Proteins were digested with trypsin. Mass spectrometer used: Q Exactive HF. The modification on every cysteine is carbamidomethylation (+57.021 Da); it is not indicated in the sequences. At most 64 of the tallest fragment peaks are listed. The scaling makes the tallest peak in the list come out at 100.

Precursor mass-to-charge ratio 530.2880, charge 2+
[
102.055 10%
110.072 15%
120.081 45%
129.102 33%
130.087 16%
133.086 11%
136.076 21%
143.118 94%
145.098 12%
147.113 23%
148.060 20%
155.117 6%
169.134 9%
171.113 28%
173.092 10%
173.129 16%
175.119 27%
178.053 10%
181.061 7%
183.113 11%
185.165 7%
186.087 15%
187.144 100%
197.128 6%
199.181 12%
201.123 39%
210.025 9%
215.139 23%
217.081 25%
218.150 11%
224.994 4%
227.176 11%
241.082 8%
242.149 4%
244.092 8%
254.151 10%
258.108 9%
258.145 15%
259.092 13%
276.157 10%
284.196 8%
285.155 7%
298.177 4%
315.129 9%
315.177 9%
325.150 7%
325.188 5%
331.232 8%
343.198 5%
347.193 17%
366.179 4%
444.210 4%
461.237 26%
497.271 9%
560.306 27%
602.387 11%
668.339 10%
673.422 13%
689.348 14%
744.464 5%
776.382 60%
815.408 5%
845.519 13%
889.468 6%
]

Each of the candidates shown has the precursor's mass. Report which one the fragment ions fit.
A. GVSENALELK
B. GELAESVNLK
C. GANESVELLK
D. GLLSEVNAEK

D. b and y ions with a match: 1 for A, 1 for B, 1 for C and 10 for D.

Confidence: 99%
Fragment matches:
imm(E) 102.06
y1-H2O 129.10
y1-NH3 130.09
a2 143.12
y1 147.11
b2 171.11
y2-H2O 258.15
y2 276.16
b3 284.20
internal VNA 285.16
internal NAE 315.13
y3 347.19
y4-NH3 444.21
y4 461.24
y5 560.31
y6 689.35
y7 776.38
y8 889.47